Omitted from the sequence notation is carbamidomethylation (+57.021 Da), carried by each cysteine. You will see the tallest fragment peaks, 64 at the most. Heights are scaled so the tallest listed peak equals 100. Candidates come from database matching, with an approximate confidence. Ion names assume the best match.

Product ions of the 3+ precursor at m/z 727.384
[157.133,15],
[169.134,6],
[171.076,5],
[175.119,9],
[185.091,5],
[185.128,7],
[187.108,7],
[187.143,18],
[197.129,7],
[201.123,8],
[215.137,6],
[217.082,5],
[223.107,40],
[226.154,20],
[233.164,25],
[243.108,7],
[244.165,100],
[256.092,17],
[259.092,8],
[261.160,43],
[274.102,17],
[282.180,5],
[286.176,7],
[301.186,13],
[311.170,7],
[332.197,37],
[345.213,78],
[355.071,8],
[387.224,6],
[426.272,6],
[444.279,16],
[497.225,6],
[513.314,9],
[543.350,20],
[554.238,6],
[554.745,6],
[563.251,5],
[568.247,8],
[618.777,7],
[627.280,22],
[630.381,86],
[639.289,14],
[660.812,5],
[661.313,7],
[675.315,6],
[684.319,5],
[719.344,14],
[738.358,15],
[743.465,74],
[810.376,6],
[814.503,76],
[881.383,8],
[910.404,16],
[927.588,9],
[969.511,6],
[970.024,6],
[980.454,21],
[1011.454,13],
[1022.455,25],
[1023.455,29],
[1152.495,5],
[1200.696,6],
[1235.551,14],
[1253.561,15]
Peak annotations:
  244.165 y(2)
  345.213 y(3)
  444.279 y(4)
  543.350 y(5)
  630.381 y(6)
  743.465 y(7)
  814.503 y(8)
  927.588 y(9)
  969.511 y(19)^2
  243.108 b(3)
  881.383 b(9)
  980.454 b(10)
  1152.495 b(12)
  1253.561 b(13)
  627.280 b(13)^2
  719.344 b(15)^2
  226.154 y(2)-18
  426.272 y(4)-18
  568.247 b(12)-17^2
  1235.551 b(13)-18
  675.315 b(14)-17^2
  157.133 int. LA-28
  185.128 int. LA
  187.108 int. SV
  187.143 int. TL-28
  197.129 int. TL-18
  201.123 int. LS
  215.137 int. TL
  217.082 int. DT
  256.092 int. GDT-18
  274.102 int. GDT
  286.176 int. TLA
  387.224 int. SVVT
  639.289 int. PGFHEA
Proposed peptide: GANPGFHEAVGDTLALSVVTPK (0.99)
Formula: C97H154N26O31
Backbone bonds with an ion: 12 of 21
Observed mass: 2179.130 Da

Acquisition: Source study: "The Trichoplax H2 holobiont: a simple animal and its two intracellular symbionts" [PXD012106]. The sample was prepared from Trichoplax sp. H2. Recorded for this sample: material: whole animals. Digestion protease: trypsin. For these measurements the instrument was Q Exactive and fragmentation was done by HCD.